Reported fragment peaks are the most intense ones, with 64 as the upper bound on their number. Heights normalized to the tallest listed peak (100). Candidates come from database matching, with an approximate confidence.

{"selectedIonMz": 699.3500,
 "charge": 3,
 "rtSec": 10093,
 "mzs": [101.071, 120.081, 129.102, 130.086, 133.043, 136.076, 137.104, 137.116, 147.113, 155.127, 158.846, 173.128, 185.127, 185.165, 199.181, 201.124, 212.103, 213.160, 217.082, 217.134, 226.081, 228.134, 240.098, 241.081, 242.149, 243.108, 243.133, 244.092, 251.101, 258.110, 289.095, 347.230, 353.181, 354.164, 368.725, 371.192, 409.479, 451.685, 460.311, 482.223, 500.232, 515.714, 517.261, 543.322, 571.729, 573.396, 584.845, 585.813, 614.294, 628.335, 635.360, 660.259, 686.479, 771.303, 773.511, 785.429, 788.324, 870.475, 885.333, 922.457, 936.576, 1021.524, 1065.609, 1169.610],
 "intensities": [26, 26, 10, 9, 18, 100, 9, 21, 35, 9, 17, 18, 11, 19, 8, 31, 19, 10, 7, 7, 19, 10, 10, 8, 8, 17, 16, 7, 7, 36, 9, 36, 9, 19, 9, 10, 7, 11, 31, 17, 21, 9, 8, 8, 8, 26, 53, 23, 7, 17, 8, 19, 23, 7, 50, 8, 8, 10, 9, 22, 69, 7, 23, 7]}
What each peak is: y1 147.11, y3 347.23, y4 460.31, y5 573.40, y6 686.48, y7 773.51, y8 936.58, y9 1065.61, b2 258.11, b3 371.19, b4 500.23, b5 660.26, b6 788.32, y1-H2O 129.10, y1-NH3 130.09, b2-H2O 240.10, b2-NH3 241.08, b3-H2O 353.18, b3-NH3 354.16, b4-H2O 482.22, b6-NH3 771.30, b7-NH3 885.33, a1 101.07, internal-SL-CO 173.13, internal-SL 201.12, internal-QN 243.11, internal-EI 243.13, internal-YS 251.10, internal-C(+57.02)Q 289.10, immonium C(cam) 133.04, immonium Y 136.08
Best candidate: QEIEC(+57.02)QNQEYSLLLSIK selected as M+1 [highly likely]
PTMs: carbamidomethylation on C5
Calculated mass: 2094.0303 Da
Intensity explained: 63%
Bonds covered: 13 of 16
From protein: Keratin, type I cytoskeletal 9 (KRT9, P35527)
Protein positions: 428-444
Species: Homo sapiens

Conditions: The sample is from Homo sapiens. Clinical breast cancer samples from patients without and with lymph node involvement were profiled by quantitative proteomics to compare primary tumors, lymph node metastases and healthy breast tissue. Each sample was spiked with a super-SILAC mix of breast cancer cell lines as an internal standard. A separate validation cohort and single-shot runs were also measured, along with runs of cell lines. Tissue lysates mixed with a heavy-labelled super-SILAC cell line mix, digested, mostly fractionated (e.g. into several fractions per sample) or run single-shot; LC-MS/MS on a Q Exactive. For digestion, trypsin was used. The method of fragmentation was HCD.